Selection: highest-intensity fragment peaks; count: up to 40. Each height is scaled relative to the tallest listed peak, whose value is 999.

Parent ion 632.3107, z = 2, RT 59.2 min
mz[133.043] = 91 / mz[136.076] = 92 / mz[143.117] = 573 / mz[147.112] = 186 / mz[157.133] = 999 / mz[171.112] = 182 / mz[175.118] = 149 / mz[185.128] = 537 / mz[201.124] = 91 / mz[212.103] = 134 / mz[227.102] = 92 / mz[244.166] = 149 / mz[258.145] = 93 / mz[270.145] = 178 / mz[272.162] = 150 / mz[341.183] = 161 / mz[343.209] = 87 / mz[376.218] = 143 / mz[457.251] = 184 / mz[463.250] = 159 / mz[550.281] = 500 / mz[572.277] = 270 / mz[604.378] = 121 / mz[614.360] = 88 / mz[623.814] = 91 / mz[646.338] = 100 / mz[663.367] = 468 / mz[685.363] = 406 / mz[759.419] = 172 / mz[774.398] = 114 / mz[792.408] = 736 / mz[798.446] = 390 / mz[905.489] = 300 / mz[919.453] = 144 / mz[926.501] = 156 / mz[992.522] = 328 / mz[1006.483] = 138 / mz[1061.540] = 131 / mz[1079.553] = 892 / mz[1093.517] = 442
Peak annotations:
  147.112 y1
  646.338 y5
  759.419 y6
  919.453 y7
  1006.483 y8
  1093.517 y9
  171.112 b2
  258.145 b3
  143.117 a2
  133.043 immonium C(cam)
Possible identities:
- AVSSC(+57.02)LEQLEK (0.90)
Modified residues: carbamidomethylation on C5 | Theoretical neutral mass: 1262.6177 Da | Bond coverage: 6 of 10 | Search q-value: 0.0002 | Measured neutral mass: 1262.607 Da
Likely co-fragmented peptide: ALSSLELSSGATK, charge 2, m/z 632.34; its peaks: b2 185.128, b3 272.162, y4 376.218, y5 463.250, y6 550.281, y7 663.367, y8 792.408, y9 905.489, y10 992.522, y11 1079.553

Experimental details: Source organism: Cricetulus griseus. Cells were lysed in RIPA buffer with sonication, then digested with trypsin by semi-automated SP3. Peptides were separated by nano C18 reversed-phase LC with a 150 min gradient and analysed by Orbitrap DDA (top 20 HCD) in positive mode. Recorded for this sample: strain: CHO-K1 (monoclonal antibody producing); material: cells; medium: SFM-II; treatment: 37 °C (no shift). Enzyme used for proteolysis: trypsin. Measured on Orbitrap Eclipse (HCD).